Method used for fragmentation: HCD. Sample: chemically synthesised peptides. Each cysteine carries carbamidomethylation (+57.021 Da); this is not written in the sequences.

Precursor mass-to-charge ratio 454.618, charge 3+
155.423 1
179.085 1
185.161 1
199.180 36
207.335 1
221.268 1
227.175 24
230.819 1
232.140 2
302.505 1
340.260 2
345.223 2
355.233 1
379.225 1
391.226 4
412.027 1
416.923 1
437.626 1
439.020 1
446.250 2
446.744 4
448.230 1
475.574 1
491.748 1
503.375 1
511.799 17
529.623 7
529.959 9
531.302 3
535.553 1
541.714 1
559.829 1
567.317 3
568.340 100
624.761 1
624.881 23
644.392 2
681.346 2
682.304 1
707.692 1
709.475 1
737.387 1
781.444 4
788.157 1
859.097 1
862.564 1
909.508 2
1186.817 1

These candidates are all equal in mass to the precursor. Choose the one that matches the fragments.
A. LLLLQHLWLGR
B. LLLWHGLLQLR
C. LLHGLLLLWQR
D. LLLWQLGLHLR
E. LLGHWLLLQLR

A; LLLLQHLWLGR. Matching the b and y ions to the spectrum gives 12 for A, 5 for B, 3 for C, 5 for D and 3 for E.

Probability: 99%
Interpreted peaks:
m/z 199.180: a2+
m/z 227.175: b2+
m/z 232.140: y2+
m/z 340.260: b3+
m/z 345.223: y3+
m/z 355.233: int(LLQ)
m/z 391.226: y6++
m/z 416.923: y10+++
m/z 446.744: y7-NH3++
m/z 511.799: y8++
m/z 531.302: y4+
m/z 559.829: y9-NH3++
m/z 568.340: y9++
m/z 624.881: y10++
m/z 644.392: y5+
m/z 781.444: y6+
m/z 909.508: y7+